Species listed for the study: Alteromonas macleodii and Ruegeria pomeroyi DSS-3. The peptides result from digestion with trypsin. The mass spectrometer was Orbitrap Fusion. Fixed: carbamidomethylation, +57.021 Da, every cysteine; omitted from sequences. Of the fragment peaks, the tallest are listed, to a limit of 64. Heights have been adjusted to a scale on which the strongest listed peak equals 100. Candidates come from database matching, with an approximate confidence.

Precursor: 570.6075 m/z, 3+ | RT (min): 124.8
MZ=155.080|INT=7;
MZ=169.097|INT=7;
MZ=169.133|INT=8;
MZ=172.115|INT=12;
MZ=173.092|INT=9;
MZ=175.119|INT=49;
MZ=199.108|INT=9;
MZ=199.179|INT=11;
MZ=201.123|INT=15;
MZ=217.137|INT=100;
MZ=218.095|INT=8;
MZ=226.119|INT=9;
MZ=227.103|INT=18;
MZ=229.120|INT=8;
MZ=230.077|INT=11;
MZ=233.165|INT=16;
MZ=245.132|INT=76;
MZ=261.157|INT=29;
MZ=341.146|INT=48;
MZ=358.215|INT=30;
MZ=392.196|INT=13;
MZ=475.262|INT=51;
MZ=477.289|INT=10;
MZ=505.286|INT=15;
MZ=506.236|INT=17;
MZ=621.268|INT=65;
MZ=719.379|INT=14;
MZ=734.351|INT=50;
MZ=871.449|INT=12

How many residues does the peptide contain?
Residues: 14.

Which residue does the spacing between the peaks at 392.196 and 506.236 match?
gap=114.040; residue=asparagine (N); residue mass=114.043

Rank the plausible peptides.
MLIFPENMLDNMNK
Conf.: 99%
Lower-ranked matches: none

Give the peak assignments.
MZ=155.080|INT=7 none;
MZ=169.097|INT=7 none;
MZ=169.133|INT=8 none;
MZ=172.115|INT=12 none;
MZ=173.092|INT=9 none;
MZ=175.119|INT=49 none;
MZ=199.108|INT=9 internal PE-CO;
MZ=199.179|INT=11 none;
MZ=201.123|INT=15 internal LD-CO;
MZ=217.137|INT=100 a2;
MZ=218.095|INT=8 none;
MZ=226.119|INT=9 none;
MZ=227.103|INT=18 internal PE;
MZ=229.120|INT=8 internal LD;
MZ=230.077|INT=11 internal DN;
MZ=233.165|INT=16 none;
MZ=245.132|INT=76 b2;
MZ=261.157|INT=29 y2;
MZ=341.146|INT=48 internal PEN;
MZ=358.215|INT=30 b3;
MZ=392.196|INT=13 y3;
MZ=475.262|INT=51 none;
MZ=477.289|INT=10 a4;
MZ=505.286|INT=15 b4;
MZ=506.236|INT=17 y4;
MZ=621.268|INT=65 y5;
MZ=719.379|INT=14 none;
MZ=734.351|INT=50 y6;
MZ=871.449|INT=12 none